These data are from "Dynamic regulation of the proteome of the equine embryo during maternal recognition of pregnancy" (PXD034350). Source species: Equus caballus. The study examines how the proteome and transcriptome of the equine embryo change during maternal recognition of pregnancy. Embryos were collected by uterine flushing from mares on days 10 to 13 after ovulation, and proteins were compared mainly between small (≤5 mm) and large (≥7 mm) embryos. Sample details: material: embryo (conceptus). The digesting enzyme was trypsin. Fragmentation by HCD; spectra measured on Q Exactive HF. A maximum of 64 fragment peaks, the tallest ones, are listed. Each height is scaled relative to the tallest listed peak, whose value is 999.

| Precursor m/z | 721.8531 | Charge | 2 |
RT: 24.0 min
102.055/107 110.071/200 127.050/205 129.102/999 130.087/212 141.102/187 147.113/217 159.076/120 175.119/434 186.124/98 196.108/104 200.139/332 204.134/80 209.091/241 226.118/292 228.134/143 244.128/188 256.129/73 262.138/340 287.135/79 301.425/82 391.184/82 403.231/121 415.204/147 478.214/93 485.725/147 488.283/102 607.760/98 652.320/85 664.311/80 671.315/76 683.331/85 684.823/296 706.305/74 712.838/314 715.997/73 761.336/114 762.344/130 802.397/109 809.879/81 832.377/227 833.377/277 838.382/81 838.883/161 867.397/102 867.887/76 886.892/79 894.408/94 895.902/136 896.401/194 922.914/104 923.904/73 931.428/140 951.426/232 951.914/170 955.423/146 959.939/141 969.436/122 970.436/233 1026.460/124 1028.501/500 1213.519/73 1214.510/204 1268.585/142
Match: (cam)-NSRPEANEALER (prob. 25%)
Observed mass: 1441.692 Da
Fragment ions: 175.119 = y1 +R, 488.283 = y4 +ALE, 1028.501 = y9, 415.204 = b3 +(cam)-NSR, 955.423 = b8, 478.214 = b8^2+, 1026.460 = b9 +A, 1268.585 = b11 +LE, 287.135 = y2-NH3, 102.055 = Imm-E